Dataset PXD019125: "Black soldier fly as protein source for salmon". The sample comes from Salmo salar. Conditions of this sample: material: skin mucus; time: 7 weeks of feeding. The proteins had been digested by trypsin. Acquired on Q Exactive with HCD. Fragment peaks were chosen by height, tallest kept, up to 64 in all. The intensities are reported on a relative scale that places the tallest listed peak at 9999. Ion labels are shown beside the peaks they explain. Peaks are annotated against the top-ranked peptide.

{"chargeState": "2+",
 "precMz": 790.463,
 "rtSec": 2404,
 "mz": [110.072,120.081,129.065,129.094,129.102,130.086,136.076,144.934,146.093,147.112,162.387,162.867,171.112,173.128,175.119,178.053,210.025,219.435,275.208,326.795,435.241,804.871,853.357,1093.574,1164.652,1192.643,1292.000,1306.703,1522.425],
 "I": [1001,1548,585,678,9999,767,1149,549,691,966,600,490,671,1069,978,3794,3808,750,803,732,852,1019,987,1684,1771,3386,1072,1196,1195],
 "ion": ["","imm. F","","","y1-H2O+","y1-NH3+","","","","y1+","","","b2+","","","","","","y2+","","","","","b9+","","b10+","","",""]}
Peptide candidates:
  GLTERFELFVLKK [probable]
PTMs: none; Molecular formula: C75H122N18O19; Share of listed intensity explained: 44%; Bonds covered: 5 of 12; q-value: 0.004